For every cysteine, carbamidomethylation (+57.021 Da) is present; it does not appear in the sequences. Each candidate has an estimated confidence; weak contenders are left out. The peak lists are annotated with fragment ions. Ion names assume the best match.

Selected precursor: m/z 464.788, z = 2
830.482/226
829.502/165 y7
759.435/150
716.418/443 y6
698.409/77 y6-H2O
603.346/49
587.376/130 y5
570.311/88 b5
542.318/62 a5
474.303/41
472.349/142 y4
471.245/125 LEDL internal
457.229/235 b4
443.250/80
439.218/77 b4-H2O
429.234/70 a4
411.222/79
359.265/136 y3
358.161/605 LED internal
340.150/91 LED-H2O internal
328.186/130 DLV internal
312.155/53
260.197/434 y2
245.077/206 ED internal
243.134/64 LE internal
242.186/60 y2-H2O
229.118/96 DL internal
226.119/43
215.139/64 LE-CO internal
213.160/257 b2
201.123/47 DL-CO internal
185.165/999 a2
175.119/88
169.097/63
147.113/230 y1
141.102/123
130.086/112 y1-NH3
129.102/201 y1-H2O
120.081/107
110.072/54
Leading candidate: VLEDLVLK - 0.99
Chemical formula: C43H77N9O13
Measured neutral mass: 927.561 Da
Stretches of unproven order: none

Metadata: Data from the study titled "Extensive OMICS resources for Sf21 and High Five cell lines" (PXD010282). The study covers Spodoptera frugiperda and Trichoplusia ni. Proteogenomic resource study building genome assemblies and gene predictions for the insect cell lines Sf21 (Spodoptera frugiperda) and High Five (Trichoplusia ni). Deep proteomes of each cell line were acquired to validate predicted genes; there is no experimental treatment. Peptides were generated by digestion with trypsin. Where isotope peaks gave a fragment's charge, it was converted to its singly charged m/z.